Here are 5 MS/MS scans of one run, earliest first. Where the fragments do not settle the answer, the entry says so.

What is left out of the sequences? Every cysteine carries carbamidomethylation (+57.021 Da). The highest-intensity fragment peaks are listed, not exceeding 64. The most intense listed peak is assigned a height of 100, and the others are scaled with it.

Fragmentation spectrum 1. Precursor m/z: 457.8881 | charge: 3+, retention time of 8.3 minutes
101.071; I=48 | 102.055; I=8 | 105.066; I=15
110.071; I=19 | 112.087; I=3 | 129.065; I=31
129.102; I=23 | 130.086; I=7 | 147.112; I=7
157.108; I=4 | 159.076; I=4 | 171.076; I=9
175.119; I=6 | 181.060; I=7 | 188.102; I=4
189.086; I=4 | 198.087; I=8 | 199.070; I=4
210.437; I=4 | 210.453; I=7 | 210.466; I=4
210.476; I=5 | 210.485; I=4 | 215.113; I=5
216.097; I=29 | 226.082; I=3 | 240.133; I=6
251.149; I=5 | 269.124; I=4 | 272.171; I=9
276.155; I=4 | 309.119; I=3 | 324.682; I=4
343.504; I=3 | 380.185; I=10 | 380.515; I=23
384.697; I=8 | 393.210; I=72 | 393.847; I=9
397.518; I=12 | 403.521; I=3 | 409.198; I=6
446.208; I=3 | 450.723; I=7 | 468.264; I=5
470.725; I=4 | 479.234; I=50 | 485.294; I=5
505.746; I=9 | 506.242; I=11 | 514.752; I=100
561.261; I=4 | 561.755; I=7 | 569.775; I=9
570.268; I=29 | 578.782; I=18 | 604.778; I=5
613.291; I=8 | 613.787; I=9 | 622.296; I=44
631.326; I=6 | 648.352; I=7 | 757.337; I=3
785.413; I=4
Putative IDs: not identified
Observed mass: 1370.642 Da

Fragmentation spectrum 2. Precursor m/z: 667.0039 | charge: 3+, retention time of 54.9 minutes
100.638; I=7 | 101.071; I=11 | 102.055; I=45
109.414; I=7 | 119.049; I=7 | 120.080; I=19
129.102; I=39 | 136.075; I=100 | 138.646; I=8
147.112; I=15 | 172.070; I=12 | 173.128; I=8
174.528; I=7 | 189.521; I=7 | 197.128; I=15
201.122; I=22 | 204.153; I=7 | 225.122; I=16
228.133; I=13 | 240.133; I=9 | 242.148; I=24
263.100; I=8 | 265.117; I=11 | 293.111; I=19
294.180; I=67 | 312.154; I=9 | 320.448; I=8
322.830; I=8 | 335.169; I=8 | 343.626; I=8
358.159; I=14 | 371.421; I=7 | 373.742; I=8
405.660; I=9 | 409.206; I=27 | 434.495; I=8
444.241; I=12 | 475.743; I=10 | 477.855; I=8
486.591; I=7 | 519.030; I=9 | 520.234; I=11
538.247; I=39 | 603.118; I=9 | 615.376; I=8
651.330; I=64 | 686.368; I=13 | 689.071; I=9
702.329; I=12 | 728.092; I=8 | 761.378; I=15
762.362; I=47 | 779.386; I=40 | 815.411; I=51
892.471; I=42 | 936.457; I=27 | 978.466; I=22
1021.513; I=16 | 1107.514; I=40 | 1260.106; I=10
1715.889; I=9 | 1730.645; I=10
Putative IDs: no peptide assigned
Observed mass: 1997.990 Da

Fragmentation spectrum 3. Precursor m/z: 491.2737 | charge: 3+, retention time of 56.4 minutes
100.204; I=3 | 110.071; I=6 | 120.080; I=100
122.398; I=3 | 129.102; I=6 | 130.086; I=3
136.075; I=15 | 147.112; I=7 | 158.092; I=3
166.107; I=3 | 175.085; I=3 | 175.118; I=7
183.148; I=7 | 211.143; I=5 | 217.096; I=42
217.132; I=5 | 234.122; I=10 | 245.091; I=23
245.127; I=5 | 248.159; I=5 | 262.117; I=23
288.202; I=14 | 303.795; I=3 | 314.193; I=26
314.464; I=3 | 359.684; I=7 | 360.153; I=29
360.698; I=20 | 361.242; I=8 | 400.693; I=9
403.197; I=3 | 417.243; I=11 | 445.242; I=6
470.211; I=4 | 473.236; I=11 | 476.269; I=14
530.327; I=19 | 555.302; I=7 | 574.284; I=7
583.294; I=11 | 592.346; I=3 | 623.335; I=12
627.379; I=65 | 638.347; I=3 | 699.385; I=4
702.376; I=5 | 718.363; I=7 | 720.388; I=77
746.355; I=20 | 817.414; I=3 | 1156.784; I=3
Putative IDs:
1. GAFHGLYVPLEIR (prob. 99%)
Elemental formula: C70H106N18O17
Observed mass: 1470.799 Da
Specificity: one end was not made by the enzyme
Order not shown by the fragments: G1-G5
Peak identities: 120.080 F immonium, 627.379 y(5), 314.193 y(5)++, 746.355 b(7), 530.327 y(4), 136.075 Y immonium, 288.202 y(2), 417.243 y(3), 583.294 b(6), 175.118 y(1), 183.148 internal PL-CO, 718.363 a(7), 555.302 a(6), 110.071 H immonium, 211.143 internal PL, 470.211 b(5), 699.385 y(12)-NH3++, 158.092 y(1)-NH3

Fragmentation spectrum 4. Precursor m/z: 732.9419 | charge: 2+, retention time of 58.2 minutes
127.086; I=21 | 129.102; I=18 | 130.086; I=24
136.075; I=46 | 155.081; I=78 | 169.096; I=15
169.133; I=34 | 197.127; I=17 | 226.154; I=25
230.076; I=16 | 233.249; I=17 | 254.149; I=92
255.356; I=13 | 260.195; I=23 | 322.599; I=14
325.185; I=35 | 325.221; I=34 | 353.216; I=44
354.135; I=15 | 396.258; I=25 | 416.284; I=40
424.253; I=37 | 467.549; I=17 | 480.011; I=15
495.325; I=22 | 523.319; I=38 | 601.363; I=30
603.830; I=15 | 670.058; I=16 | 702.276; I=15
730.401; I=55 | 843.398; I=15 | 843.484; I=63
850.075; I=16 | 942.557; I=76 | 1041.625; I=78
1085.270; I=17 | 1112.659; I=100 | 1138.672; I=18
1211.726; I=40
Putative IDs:
1. GPVVAVVLEGQGVIK (prob. 99%)
Elemental formula: C67H117N17O19
Observed mass: 1463.869 Da
Specificity: one end was not made by the enzyme
Order not shown by the fragments: G1-P2, G10-Q11, G12-V13, I14-K15
Peak identities: 1112.659 y(11), 254.149 b(3), 155.081 b(2), 1041.625 y(10), 942.557 y(9), 843.484 y(8), 730.401 y(7), 353.216 b(4), 416.284 y(4), 1211.726 y(12), 523.319 b(6), 424.253 b(5), 169.133 internal PV-CO, 325.221 a(4), 601.363 y(6), 396.258 a(5), 226.154 a(3), 130.086 y(1)-NH3, 260.195 y(2), 495.325 a(6), 127.086 a(2), 129.102 y(1)-H2O, 197.127 internal PV

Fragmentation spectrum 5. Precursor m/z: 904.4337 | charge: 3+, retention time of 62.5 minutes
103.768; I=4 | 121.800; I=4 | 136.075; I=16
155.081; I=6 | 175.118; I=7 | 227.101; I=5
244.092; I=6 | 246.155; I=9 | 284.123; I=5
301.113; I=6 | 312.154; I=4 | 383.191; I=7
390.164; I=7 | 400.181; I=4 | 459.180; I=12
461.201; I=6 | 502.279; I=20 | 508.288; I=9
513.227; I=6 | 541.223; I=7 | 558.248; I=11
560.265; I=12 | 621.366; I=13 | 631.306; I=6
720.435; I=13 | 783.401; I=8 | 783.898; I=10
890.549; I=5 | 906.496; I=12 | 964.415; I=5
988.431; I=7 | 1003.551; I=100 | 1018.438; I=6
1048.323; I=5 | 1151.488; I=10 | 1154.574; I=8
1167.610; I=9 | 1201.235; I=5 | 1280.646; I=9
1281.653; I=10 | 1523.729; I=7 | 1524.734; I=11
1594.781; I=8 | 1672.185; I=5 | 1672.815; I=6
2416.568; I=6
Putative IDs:
1. ASN[Deamidated]GQVPEYAVAGGENYPGEVLYVAR (prob. 90%)
Elemental formula: C120H179N31O41
Observed mass: 2710.279 Da
Order not shown by the fragments: A1-Q5, P7-A10, G13-E15, N16-Y17, G19-E20, Y23-V24
Peak identities: 1003.551 y(9), 502.279 y(9)++, 136.075 Y immonium, 720.435 y(6), 621.366 y(5), 560.265 internal PEYAV, 459.180 b(5), 906.496 y(8), 558.248 b(6), 1524.734 y(14) isotope, 1281.653 y(11) isotope, 508.288 y(4), 246.155 y(2), 1280.646 y(11), 1594.781 y(15), 541.223 b(6)-NH3, 383.191 internal PGEV, 1523.729 y(14), 390.164 internal PEY, 175.118 y(1), 1018.438 b(10), 461.201 internal PEYA, 155.081 internal PG, 631.306 internal PEYAVA, 301.113 internal N[Deamidated]GQ, 244.092 internal EN, 284.123 internal PGE, 227.101 internal PE, 400.181 internal N[Deamidated]GQV

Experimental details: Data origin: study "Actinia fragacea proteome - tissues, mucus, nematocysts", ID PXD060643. Taxonomy: Actinia fragacea. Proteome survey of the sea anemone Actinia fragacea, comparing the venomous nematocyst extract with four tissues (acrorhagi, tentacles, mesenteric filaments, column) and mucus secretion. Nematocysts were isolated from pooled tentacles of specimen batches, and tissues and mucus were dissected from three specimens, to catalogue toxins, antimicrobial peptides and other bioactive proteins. Proteins were digested with trypsin. The instrument was Q Exactive HF.